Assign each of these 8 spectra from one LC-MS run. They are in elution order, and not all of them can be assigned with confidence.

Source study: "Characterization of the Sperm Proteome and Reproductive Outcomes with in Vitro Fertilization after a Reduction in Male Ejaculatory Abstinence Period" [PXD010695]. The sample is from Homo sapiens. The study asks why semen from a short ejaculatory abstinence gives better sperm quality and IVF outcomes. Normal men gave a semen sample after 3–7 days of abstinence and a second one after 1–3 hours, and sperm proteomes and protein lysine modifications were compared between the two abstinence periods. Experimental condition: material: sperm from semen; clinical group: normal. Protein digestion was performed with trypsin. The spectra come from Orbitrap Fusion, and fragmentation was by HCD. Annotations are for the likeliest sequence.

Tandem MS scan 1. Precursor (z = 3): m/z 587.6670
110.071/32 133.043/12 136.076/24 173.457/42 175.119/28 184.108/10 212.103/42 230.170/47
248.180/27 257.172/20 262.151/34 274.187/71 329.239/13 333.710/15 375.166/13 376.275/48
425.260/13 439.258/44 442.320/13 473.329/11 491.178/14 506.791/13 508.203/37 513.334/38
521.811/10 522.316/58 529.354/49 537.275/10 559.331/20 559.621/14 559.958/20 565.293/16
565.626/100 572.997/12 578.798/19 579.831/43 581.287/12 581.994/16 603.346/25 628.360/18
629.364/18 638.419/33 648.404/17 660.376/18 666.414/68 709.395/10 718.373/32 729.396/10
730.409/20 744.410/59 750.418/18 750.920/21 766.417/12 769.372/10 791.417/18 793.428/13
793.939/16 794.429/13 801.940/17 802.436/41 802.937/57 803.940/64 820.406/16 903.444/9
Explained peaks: 175.12: y1 +R | 274.19: y2 +V | 603.35: y5 +VTE | 718.37: y6 +D | 709.40: y10^2+ | 522.32: b5^2+ | 579.83: b6^2+ +D | 629.36: b7^2+ +V | 744.41: b9^2+ +TE | 793.94: b10^2+ +V | 581.99: precursor-17^3+ | 230.17: cleaved tag
Best hit: (tmt)-NLNK(tmt)N(deam)DVTEVR
Confidence: 0.80
Close rivals: (tmt)-NLN(deam)K(tmt)NDVTEVR [0.15]
The fragments leave the site open.
Protein: Dynein axonemal heavy chain 1 (DNAH1, Q9P2D7)
Position in protein: 2929-2939

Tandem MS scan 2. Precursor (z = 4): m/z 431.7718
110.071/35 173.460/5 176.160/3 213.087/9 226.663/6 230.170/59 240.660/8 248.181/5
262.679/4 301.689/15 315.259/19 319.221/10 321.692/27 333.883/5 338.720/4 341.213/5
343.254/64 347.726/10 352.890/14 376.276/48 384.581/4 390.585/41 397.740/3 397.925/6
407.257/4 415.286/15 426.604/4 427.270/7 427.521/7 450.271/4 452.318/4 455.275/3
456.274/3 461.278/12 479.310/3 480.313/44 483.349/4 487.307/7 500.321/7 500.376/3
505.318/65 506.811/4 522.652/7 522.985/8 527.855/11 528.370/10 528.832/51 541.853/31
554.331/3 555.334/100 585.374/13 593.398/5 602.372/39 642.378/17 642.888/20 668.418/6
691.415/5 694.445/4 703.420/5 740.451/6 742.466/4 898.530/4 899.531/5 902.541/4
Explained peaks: 376.28: y1 +K(tmt) | 505.32: y2 +E | 642.38: y3 +H | 321.69: y3^2+ | 500.32: y4^2+ +K(tmt) | 333.88: y4^3+ | 528.83: y5^2+ +G | 352.89: y5^3+ | 585.37: y6^2+ +L | 390.59: y6^3+ | 642.89: y7^2+ +N(deam) | 691.42: y8^2+ +P | 461.28: y8^3+ | 343.25: b1 +(tmt)-L | 555.33: b3 +PN(deam) | 668.42: b4 +L | 541.85: b6^2+ +GK(tmt) | 407.26: b7^3+ +H | 450.27: b8^3+ +E | 487.31: y2-18 | 315.26: a1 | 427.27: precursor-18^4+ | 213.09: int. PN(deam) | 415.29: int. GK(tmt) | 528.37: int. LGK(tmt) | 740.45: int. PN(deam)LGK(tmt) | 110.07: immonium H | 230.17: cleaved tag | 427.52: precursor-18^4+ isotope
Best hit: (tmt)-LPN(deam)LGK(tmt)HEK(tmt)
Confidence: 0.99
Monoisotopic mass: 1723.0601 Da
Precursor mass error: -1.2 ppm
Backbone bonds with an ion: 8 of 8
Protein: Creatine kinase B-type (CKB, P12277)
Position in protein: 299-307

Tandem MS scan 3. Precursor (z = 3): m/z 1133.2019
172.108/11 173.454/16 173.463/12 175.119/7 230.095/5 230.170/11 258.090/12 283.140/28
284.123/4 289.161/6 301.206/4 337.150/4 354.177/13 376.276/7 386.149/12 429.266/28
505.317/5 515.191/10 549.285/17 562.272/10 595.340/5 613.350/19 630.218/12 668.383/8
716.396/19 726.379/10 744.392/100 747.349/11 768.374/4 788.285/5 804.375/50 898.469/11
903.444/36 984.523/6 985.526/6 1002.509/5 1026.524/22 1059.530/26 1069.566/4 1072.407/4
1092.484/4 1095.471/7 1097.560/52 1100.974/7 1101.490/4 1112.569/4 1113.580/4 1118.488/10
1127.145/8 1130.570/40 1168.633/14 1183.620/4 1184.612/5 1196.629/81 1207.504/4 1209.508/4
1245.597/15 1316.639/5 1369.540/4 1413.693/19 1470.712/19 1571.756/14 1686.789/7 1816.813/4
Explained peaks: 175.12: y1 +R | 289.16: y2 +N | 562.27: y4 +SW | 747.35: y6 +GQ | 804.38: y7 +G | 903.44: y8 +V | 1002.51: y9 +V | 1059.53: y10 +G | 1130.57: y11 +A | 1245.60: y12 +D | 1316.64: y13 +A | 1413.69: y14 +P | 1470.71: y15 +G | 1571.76: y16 +T | 1686.79: y17 +D | 301.21: b1 +(tmt)-A | 429.27: b2 +Q | 613.35: b4 +PS | 744.39: b5 +M | 898.47: b7 +PG | 1026.52: b8 +Q | 1097.56: b9 +A | 1196.63: b10 +V | 1112.57: y11-18 | 1092.48: y21-17^2+ | 595.34: b4-18 | 726.38: b5-18 | 716.40: a5 | 1069.57: a9 | 1168.63: a10 | 230.10: int. PC(cam)-28 | 258.09: int. PC(cam) | 283.14: int. PGQ | 284.12: int. PAD | 354.18: int. PGQA | 386.15: int. PC(cam)Q | 515.19: int. PC(cam)QE | 630.22: int. PC(cam)QED | 230.17: cleaved tag | 1113.58: y11-18 isotope
Best hit: (tmt)-AQPSMPGQAVPC(cam)QEDTGPADAGVVGGQSWNR isolated at M+1
Confidence: 0.95
Monoisotopic mass: 3395.5826 Da
Backbone bonds with an ion: 23 of 30
Protein: IQ domain-containing protein N (IQCN, Q9H0B3)
Position in protein: 857-887

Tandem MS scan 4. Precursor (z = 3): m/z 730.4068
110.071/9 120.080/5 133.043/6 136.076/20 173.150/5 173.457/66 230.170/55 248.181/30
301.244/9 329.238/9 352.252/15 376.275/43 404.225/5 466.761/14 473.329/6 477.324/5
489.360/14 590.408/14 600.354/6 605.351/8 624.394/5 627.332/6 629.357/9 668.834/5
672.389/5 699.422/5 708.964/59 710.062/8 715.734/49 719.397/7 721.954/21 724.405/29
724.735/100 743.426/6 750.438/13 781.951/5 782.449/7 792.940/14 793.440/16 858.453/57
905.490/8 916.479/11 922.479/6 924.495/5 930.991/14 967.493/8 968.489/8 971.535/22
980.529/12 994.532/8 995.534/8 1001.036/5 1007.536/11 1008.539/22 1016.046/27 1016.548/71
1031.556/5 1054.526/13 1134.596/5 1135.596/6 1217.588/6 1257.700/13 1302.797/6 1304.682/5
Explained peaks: none made
Best hit: unassigned

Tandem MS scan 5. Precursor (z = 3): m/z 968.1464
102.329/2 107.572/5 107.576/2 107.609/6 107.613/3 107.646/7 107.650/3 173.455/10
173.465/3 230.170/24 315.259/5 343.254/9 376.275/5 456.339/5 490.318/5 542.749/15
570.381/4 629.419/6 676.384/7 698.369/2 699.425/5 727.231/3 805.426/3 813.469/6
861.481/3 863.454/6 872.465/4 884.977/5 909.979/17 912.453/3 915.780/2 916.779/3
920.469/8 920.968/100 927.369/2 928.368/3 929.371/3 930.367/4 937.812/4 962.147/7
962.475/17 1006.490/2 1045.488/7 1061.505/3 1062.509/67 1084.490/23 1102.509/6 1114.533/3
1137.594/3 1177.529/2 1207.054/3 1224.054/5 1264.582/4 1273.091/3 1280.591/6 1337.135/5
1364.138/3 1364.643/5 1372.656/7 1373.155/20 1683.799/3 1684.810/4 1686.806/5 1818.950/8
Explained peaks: none made
Best hit: no confident match

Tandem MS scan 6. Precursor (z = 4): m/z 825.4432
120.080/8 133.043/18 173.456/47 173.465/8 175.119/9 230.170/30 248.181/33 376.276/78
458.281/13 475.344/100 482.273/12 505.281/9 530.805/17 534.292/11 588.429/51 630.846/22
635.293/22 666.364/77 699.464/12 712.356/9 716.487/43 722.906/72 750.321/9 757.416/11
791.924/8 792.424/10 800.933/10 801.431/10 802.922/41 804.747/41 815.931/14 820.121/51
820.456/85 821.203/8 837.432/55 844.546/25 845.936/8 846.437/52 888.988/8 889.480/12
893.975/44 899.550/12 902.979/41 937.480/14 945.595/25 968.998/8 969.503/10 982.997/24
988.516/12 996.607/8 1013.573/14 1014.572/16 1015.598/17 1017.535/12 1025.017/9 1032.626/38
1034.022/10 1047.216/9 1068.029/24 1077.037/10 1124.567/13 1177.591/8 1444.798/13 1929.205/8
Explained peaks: 376.28: y1 +K(tmt) | 475.34: y2 +V | 588.43: y3 +I | 716.49: y4 +Q | 844.55: y5 +Q | 1032.63: y7 +ST | 530.81: b5^2+ | 630.85: b7^2+ +AE | 666.36: b8^2+ +A | 1444.80: b9 +I | 722.91: b9^2+ | 802.92: b10^2+ +C(cam) | 846.44: b11^2+ +S | 902.98: b12^2+ +L | 983.00: b13^2+ +C(cam) | 1077.04: b15^2+ +TS | 699.46: y4-17 | 1015.60: y7-17 | 837.43: b11-18^2+ | 893.98: b12-18^2+ | 1068.03: b15-18^2+ | 1124.57: b16-18^2+ | 133.04: immonium C(cam) | 230.17: cleaved tag
Best hit: (tmt)-K(tmt)TQEDAEAIC(cam)SLC(cam)TSLSTQQIVK(tmt) isolated at M+1
Confidence: 0.99
Monoisotopic mass: 3296.7565 Da
Backbone bonds with an ion: 15 of 22
Protein: Unconventional myosin-Vb (MYO5B, Q9ULV0)
Position in protein: 1752-1774

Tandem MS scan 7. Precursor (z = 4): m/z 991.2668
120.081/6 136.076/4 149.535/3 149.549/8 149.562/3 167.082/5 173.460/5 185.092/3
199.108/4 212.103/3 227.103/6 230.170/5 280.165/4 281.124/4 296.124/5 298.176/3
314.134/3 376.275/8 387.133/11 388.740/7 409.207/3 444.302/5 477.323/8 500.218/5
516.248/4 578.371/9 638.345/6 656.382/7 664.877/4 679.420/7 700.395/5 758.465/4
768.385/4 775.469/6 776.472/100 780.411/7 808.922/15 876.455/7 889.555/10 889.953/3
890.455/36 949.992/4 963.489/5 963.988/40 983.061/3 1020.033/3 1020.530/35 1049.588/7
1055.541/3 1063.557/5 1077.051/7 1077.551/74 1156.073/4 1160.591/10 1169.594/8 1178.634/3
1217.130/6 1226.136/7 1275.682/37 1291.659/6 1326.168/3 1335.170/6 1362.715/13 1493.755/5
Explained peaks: 376.28: y1 +K(tmt) | 477.32: y2 +T | 578.37: y3 +T | 679.42: y4 +T | 776.47: y5 +P | 388.74: y5^2+ | 889.56: y6 +L | 1049.59: y7 +C(cam) | 1178.63: y8 +E | 1275.68: y9 +P | 638.35: y9^2+ | 1362.72: y10 +S | 444.30: b2 +(tmt)-TL | 656.38: b4 +PD | 664.88: b8^2+ | 700.40: b9^2+ +A | 780.41: b10^2+ +C(cam) | 808.92: b11^2+ +G | 890.46: b12^2+ +Y | 963.99: b13^2+ +F | 1020.53: b14^2+ +L | 1077.55: b15^2+ +N | 1169.59: b17^2+ +PS | 1226.14: b18^2+ +L | 758.47: y5-18 | 1160.59: b17-18^2+ | 1217.13: b18-18^2+ | 167.08: int. PS-18 | 185.09: int. PS | 199.11: int. PT | 212.10: int. NP | 227.10: int. PE | 280.17: int. PSL-18 | 296.12: int. SPE-18 | 298.18: int. PSL | 314.13: int. SPE | 387.13: int. PEC(cam) | 500.22: int. PEC(cam)L | 120.08: immonium F | 136.08: immonium Y | 230.17: cleaved tag
Best hit: (tmt)-TLPDK(tmt)GEEAC(cam)GYFLNPSLM(ox)SPEC(cam)LPTTTK(tmt) isolated at M+2
Confidence: 0.85
Close rivals: another sequence or form [0.15]
Monoisotopic mass: 3958.9975 Da
Backbone bonds with an ion: 22 of 28
Protein: POC1 centriolar protein homolog B (POC1B, Q8TC44)
Position in protein: 379-407

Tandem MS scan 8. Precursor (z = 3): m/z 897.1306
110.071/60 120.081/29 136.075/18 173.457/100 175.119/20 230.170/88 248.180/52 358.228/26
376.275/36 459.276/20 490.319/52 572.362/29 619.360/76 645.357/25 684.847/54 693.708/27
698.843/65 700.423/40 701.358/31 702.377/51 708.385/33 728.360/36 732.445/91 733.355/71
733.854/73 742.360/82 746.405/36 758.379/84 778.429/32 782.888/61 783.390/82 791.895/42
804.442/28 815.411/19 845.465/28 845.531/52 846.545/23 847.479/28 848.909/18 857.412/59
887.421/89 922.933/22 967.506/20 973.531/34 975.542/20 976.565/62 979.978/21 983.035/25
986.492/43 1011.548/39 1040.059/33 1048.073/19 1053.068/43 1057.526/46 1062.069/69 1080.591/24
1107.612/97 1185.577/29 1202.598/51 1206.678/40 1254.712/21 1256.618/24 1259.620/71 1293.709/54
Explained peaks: 376.28: y1 +K(tmt) | 490.32: y2 +N | 619.36: y3 +E | 732.45: y4 +L | 845.53: y5 +L | 976.57: y6 +M | 1107.61: y7 +M | 1206.68: y8 +V | 1293.71: y9 +S | 358.23: b1 +(tmt)-Q | 459.28: b2 +T | 645.36: b3 +W | 746.41: b4 +T | 845.47: b5 +V | 973.53: b6 +Q | 1202.60: b8 +NN(deam) | 1259.62: b9 +G | 698.84: b10^2+ +H | 742.36: b11^2+ +S | 791.90: b12^2+ +V | 857.41: b13^2+ +M | 922.93: b14^2+ +M | 1185.58: b8-17 | 733.36: b11-18^2+ | 782.89: b12-18^2+ | 110.07: immonium H | 230.17: cleaved tag | 733.85: b11-18^2+ isotope | 783.39: b12-18^2+ isotope
Best hit: (tmt)-QTWTVQNN(deam)GHSVMMLLENK(tmt)
Confidence: 0.90
Close rivals: (tmt)-QTWTVQN(deam)NGHSVMMLLENK(tmt) [0.05]
The fragments leave the site open.
Monoisotopic mass: 2688.3769 Da
Precursor mass error: -2.6 ppm
Backbone bonds with an ion: 17 of 18
Protein: Carbonic anhydrase 4 (CA4, P22748)
Position in protein: 79-97